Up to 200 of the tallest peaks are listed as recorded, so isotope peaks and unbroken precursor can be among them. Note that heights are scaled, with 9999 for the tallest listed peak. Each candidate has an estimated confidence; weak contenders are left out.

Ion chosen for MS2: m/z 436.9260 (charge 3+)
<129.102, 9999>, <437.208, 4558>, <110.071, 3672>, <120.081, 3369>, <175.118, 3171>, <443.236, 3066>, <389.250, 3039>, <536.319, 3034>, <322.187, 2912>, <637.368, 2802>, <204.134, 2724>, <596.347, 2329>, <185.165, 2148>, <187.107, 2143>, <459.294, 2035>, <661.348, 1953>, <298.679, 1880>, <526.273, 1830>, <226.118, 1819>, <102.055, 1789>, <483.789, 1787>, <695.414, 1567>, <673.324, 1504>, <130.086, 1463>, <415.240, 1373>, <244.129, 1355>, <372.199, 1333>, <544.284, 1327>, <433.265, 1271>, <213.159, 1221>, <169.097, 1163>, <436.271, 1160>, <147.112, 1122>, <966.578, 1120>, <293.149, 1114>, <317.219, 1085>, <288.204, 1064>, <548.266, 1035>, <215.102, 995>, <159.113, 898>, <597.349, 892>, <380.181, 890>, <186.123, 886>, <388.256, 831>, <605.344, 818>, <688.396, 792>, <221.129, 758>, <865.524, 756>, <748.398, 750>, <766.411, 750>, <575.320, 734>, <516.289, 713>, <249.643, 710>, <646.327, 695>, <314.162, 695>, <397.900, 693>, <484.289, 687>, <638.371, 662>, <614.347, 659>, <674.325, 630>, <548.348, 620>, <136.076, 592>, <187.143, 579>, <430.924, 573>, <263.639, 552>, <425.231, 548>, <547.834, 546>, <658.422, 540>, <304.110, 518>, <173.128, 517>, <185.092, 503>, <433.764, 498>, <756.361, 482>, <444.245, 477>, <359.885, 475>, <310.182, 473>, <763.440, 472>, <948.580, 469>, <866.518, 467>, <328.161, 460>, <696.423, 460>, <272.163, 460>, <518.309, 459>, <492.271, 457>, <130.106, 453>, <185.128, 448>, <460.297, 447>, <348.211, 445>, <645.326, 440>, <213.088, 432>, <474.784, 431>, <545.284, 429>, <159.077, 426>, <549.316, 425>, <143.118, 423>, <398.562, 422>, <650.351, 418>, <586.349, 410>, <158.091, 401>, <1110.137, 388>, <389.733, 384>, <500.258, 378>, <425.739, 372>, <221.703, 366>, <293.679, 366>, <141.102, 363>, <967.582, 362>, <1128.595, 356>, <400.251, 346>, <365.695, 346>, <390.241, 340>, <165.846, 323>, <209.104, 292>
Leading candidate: VDKTGIVHAAIGK
Chance of being right: 99%
Lower-ranked matches: none
Calculated monoisotopic mass: 1307.7561 Da
Bonds covered: 11 of 12
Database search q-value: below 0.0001
Fragment annotation:
110.07,H immonium
129.10,y1-H2O
130.09,y1-NH3
130.11,y1-H2O+i
147.11,y1
159.11,y3(2+)
186.12,y2-H2O
187.11,a2
204.13,y2
215.10,b2
298.68,y6(2+)
317.22,y3
348.21,y7(2+)
388.26,y4
425.74,b8(2+)
430.92,parent-H2O(3+)
433.27,y9(2+)
433.76,y9(2+)+i
444.25,b4
459.29,y5
460.30,y5+i
474.78,y10-H2O(2+)
483.79,y10(2+)
484.29,y10(2+)+i
547.83,y11(2+)
596.35,y6
597.35,y6+i
605.34,y12(2+)
614.35,b6
695.41,y7
696.42,y7+i
865.52,y9
948.58,y10-H2O
966.58,y10
967.58,y10+i
Probable co-eluting peptide: RGTGATETFTIR [z=3] - y1 175.12, y2 288.20, b4 372.20, y3 389.25, b5 443.24, y4 536.32, b6 544.28, y5 637.37, b7 673.32, y6 766.41

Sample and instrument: The sample under study is from Maribacter sp. MAR_2009_72. The sample: strain: MAR_2009_72 (DSM 29384); material: cells; medium: HaHa_100V with 0.3 g/L casamino acids; treatment: galactose; dose: 2 g/L; time: harvest at OD600 0.25. Digestion of the proteins employed trypsin. Instrument used: Q Exactive HF. Fragmentation used: HCD.